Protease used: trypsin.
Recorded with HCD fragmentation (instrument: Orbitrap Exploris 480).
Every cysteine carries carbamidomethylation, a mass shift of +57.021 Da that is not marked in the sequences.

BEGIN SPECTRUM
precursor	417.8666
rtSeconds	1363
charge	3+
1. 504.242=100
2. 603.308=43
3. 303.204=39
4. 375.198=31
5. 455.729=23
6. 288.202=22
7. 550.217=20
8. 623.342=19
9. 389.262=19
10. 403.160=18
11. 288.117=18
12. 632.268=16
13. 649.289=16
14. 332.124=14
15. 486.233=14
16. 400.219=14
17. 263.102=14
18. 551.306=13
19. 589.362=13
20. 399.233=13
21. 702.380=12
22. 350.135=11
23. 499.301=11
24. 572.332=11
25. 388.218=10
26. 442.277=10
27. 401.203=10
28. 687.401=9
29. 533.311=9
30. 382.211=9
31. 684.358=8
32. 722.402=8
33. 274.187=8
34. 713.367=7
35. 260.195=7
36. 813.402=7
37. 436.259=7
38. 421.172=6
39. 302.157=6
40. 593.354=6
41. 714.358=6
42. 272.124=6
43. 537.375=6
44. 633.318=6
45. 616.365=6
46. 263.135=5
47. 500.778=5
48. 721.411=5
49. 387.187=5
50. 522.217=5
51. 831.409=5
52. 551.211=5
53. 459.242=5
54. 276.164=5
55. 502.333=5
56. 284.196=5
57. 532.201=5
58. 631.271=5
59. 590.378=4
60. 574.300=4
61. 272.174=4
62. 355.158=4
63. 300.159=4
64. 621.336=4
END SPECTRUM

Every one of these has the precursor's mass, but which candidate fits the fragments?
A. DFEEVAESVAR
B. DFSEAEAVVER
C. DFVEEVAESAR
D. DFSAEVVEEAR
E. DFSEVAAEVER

The answer is D.

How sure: firm
Fragment annotation: y4 (504.242); y5 (603.308); y3 (375.198); b5 (550.217); b4-H2O (403.160); int(SAE) (288.117); b6 (649.289); b3-H2O (332.124); y4-H2O (486.233); b2 (263.102); y6 (702.380); b3 (350.135); y6-H2O (684.358); y7-H2O (813.402); b4 (421.172); y5^2+ (302.157); int(SAEV) (387.187); a5 (522.217); y7 (831.409); b5-H2O (532.201); b6-H2O (631.271)